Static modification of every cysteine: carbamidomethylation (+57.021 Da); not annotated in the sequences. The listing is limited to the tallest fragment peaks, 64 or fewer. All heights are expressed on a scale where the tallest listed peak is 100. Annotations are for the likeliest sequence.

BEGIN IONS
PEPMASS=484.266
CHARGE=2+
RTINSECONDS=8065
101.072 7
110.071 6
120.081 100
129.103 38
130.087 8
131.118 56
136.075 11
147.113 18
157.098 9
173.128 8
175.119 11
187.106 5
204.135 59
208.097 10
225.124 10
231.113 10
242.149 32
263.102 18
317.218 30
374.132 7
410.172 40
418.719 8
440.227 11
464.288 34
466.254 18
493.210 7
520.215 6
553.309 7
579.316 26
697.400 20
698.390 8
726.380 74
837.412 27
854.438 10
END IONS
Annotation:
m/z 147.113: y1
m/z 204.135: y2
m/z 317.218: y3
m/z 464.288: y4
m/z 579.316: y5
m/z 726.380: y6
m/z 854.438: y7
m/z 242.149: b2
m/z 129.103: y1-H2O
m/z 130.087: y1-NH3
m/z 187.106: y2-NH3
m/z 837.412: y7-NH3
m/z 418.719: y7-H2O^2
m/z 225.124: b2-NH3
m/z 263.102: internal-FD
m/z 410.172: internal-FDF
m/z 101.072: Q immonium
m/z 120.081: F immonium
First choice: LQFDFLGK
Confidence in the match: firm
Mods: none
Chemical formula: C47H70N10O12
Monoisotopic mass: 966.5175 Da
Intensity explained: 73%
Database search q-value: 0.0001
Residues whose order the peaks leave open: none

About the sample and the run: Peptides were generated by digestion with trypsin. Instrument | Q Exactive.